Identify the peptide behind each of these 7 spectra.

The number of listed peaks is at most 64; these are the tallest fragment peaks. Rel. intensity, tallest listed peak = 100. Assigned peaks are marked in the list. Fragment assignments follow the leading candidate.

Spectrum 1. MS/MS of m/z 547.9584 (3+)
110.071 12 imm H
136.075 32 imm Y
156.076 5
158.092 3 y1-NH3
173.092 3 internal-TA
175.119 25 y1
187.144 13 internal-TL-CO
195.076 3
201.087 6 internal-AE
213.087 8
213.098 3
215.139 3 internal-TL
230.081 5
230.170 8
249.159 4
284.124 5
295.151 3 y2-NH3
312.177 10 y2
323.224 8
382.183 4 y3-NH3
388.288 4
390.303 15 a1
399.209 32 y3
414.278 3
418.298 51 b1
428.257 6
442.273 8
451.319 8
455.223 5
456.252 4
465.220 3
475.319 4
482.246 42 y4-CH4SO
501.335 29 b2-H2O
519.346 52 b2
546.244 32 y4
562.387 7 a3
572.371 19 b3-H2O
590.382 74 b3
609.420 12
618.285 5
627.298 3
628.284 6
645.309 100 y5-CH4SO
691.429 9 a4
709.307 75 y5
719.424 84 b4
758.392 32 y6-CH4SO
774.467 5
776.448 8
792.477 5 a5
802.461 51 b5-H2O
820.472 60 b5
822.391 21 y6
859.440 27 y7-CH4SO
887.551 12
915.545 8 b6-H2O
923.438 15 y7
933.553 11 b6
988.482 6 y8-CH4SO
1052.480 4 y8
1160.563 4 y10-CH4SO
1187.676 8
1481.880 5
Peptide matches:
1) (tmtpro)-ITAETLYM(ox)SHR | very high
Bonds covered: 10 of 10
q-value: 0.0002
Protein: Extended synaptotagmin-1 (Esyt1, Q3U7R1)
Taxon: Mus musculus

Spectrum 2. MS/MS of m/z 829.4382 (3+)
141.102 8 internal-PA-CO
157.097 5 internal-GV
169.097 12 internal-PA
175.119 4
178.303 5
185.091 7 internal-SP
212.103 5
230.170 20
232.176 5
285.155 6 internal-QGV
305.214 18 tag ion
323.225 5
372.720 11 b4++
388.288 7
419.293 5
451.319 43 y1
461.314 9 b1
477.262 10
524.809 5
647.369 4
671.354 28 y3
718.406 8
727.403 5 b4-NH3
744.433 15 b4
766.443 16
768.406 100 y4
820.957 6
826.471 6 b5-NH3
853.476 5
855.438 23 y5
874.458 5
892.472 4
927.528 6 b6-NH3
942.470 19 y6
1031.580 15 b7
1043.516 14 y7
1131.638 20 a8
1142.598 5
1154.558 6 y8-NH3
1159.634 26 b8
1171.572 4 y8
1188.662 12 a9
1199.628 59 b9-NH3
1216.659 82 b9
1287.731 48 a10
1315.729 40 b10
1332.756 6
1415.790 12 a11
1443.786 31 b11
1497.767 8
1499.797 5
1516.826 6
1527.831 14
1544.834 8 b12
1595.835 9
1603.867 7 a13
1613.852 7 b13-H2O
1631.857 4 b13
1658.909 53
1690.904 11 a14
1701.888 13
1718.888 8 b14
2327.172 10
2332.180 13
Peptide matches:
1) [+304.2071]-RGPEVTSQGVQTSSPAC[+45.9877]K[+304.2071] | high
Protein: Ataxin-2 (Atxn2, O70305)
Taxon: Mus musculus

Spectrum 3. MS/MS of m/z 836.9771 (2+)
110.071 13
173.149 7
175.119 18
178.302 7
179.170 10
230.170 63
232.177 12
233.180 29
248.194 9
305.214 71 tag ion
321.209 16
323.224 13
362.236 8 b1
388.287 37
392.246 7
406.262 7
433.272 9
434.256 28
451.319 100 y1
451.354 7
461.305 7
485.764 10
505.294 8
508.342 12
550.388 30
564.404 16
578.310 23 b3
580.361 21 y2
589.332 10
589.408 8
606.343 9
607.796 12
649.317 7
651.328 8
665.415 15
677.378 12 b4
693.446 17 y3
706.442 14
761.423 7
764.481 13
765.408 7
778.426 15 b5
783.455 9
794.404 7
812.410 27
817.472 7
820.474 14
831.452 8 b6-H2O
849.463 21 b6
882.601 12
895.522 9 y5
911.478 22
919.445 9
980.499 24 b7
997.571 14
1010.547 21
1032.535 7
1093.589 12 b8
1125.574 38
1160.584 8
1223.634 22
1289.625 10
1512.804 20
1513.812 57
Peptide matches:
1) (tmtpro)-GSEVTAMLEK(tmtpro) | very high
Bonds covered: 8 of 9
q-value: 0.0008
Protein: Tyrosine-protein kinase SYK (Syk, P48025)
Taxon: Mus musculus

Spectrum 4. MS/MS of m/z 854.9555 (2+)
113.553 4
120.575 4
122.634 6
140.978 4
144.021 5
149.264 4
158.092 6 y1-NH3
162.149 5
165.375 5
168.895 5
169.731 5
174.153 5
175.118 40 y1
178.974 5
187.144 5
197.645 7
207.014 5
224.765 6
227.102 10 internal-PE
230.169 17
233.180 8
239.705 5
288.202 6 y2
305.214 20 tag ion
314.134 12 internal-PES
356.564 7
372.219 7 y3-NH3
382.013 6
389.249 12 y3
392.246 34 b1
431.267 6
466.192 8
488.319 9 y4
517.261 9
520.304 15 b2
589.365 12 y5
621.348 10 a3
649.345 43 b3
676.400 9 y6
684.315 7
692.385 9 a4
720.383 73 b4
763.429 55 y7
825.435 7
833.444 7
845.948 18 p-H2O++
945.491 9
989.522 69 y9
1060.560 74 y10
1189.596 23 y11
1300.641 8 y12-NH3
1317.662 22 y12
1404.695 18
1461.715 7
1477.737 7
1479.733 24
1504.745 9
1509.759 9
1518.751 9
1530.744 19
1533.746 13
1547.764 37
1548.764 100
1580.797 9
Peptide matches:
1) (tmtpro)-SQEAPESSTVTLR | very high
Bonds covered: 11 of 12
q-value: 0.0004
Protein: Obscurin (Obscn, A2AAJ9)
Taxon: Mus musculus

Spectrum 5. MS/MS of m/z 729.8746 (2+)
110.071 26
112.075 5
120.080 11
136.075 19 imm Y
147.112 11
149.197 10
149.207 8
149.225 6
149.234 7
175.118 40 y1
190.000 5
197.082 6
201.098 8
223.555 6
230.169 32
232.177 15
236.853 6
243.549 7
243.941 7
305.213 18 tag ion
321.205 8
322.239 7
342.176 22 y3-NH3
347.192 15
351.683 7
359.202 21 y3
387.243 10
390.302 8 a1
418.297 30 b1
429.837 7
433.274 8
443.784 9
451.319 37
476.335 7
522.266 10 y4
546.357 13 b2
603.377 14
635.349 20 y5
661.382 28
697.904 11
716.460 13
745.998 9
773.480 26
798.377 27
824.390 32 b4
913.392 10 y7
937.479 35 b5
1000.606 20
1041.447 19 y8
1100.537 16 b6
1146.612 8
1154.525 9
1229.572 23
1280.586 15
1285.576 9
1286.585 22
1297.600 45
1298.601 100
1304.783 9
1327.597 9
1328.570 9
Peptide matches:
1) [+304.2071]-LQC[+45.9877]ELYPSR | high

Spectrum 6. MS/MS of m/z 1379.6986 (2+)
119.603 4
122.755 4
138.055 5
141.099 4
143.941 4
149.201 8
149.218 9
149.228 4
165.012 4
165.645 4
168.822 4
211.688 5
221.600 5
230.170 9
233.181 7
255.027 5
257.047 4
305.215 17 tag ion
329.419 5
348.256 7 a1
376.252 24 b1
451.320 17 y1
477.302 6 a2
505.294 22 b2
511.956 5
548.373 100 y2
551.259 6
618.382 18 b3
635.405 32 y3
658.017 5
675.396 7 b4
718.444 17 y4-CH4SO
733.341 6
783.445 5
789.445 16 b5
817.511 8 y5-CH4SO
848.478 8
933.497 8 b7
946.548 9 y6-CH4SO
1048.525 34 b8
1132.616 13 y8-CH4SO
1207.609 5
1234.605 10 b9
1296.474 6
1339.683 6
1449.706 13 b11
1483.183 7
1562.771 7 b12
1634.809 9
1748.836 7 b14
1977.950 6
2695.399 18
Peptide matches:
1) (tmtpro)-AELGNSGDWSQIADEVM(ox)SPK(tmtpro) | very high
Bonds covered: 14 of 19
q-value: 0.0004
Protein: Villin-1 (Vil1, Q62468)
Taxon: Mus musculus

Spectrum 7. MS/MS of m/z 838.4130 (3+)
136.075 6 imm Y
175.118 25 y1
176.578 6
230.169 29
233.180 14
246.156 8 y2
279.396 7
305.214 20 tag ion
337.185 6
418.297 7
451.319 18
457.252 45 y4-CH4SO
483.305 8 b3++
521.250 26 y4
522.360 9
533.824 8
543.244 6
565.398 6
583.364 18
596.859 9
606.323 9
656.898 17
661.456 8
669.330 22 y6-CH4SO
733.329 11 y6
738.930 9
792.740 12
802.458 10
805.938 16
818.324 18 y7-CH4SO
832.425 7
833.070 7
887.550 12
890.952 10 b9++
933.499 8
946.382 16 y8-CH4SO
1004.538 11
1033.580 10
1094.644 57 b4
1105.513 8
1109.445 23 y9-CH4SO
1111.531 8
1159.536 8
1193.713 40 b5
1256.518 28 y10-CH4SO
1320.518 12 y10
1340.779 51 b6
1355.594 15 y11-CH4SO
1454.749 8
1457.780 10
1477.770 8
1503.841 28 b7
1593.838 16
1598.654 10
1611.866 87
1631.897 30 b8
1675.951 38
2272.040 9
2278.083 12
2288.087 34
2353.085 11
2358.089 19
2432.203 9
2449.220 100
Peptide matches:
1) [+304.2071]-NK[+304.2071]NEVFYQC[+45.9877]PDQM[+15.9949]AR | high
Protein: F-box only protein 3 (Fbxo3, Q9DC63)
Taxon: Mus musculus

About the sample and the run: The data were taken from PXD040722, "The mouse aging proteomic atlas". Sample source (organism): Mus musculus. The peptides come from proteins digested with trypsin. Data were collected on Orbitrap Fusion Lumos.